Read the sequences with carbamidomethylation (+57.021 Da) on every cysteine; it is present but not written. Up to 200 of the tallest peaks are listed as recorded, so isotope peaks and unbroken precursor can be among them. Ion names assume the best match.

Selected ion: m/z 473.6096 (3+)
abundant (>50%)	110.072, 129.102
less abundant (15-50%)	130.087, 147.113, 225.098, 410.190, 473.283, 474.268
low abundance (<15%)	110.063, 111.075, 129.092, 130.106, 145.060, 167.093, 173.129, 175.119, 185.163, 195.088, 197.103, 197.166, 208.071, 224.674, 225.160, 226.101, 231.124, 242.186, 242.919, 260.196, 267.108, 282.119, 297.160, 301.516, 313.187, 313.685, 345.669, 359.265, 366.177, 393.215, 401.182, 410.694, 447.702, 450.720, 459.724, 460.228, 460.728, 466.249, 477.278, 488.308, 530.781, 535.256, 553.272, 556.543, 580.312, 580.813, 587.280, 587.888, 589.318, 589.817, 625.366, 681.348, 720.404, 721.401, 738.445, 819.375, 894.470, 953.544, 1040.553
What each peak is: y1 +K 147.113, y2 +I 260.196, y3 +V 359.265, y4 +E 488.308, y5 +H 625.366, y5++ 313.187, y6 +L 738.445, y9 +GAS 953.544, y9++ 477.278, y10 +S 1040.553, y11++ +H 589.318, y11+++ 393.215, b2 +LK 242.186, b10++ 530.781, b11++ +V 580.312, y1-H2O 129.102, y1-NH3 130.087, b2-NH3 225.160, internal-HSG 282.119, internal-HEV 366.177, H immonium 110.072, H immonium M+1 111.075, y1-H2O M+1 130.106, b11++ M+1 580.813, y11++ M+1 589.817
Best match: LKHSGASLHEVIK
Confidence: 99%
Elemental formula: C63H107N19O18
Theoretical neutral mass: 1417.8041 Da
Precursor mass error: +2.0 ppm
Share of listed intensity explained: 56%
Backbone bonds with an ion: 9 of 12
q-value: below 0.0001
From protein: Integration host factor (OGH68_06040, A0ABY6I266)
Location: 32-44
Precursor neutral mass: 1417.807 Da
Order taken from the database: L1-K2, G5-S7

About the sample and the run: Sample origin: Streptomyces peucetius subsp. caesius. Proteolytic enzyme: trypsin. Mass spectrometer: Q Exactive HF. Fragmentation method: HCD.